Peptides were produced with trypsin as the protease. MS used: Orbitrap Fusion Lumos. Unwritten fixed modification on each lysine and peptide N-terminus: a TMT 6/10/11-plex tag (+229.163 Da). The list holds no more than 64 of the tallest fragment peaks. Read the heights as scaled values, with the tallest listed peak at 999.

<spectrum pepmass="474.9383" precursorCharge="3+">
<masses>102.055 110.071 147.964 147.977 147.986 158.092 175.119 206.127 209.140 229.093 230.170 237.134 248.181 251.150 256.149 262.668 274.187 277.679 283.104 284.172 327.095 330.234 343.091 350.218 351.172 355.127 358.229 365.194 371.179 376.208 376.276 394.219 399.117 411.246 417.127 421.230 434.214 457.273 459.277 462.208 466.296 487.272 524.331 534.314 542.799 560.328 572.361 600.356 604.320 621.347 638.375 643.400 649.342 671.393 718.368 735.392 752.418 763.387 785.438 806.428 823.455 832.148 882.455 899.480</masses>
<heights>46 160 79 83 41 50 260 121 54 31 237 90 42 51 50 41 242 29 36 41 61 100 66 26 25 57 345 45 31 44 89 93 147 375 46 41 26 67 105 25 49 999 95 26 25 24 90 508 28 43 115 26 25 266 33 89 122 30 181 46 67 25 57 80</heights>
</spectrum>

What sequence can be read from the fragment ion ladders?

Precursor at m/z 474.9383 and 3+, hence neutral mass 1421.793 Da.

From the C-terminus, the y series, with water plus one proton (19.018) as its origin:
y1 175.119: +156.101 = R
y2 274.187: +99.068 = V
y3 411.246: +137.059 = H
y4 524.331: +113.085 = L/I
y5 638.375: +114.044 = N
y6 752.418: +114.043 = N
y7 823.455: +71.037 = A
How far from the last y ion to MH+? 599.35 = an unresolved gap

From the N-terminus, the b series, with one proton (1.007) as its origin:
b1 358.229: +357.222 = Q with the terminal +229.16
b2 487.272: +129.043 = E
b3 600.356: +113.084 = L/I
b4 671.393: +71.037 = A
b5 785.438: +114.045 = N
b6 899.480: +114.042 = N

The peptide QELANNLHVR is the match, with a theoretical mass of 1421.794 Da. The steps do not tell L from I, so the letters chosen there are not shown by the ladders.

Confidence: 0.99
Annotated peaks: immonium E at 102.055 | immonium H at 110.071 | y1-NH3+ at 158.092 | y1+ at 175.119 | y3++ at 206.127 | int(HV-CO) at 209.140 | int(NN) at 229.093 | cleaved tag at 230.170 | int(HV) at 237.134 | int(LH) at 251.150 | y4++ at 262.668 | y2+ at 274.187 | a1+ at 330.234 | int(LHV) at 350.218 | b1+ at 358.229 | int(NLH) at 365.194 | y3-NH3+ at 394.219 | y3+ at 411.246 | a2+ at 459.277 | b2+ at 487.272 | y4+ at 524.331 | a3+ at 572.361 | b3+ at 600.356 | y5-NH3+ at 621.347 | y5+ at 638.375 | a4+ at 643.400 | b4+ at 671.393 | y6-NH3+ at 735.392 | y6+ at 752.418 | b5+ at 785.438 | y7-NH3+ at 806.428 | y7+ at 823.455 | b6-NH3+ at 882.455 | b6+ at 899.480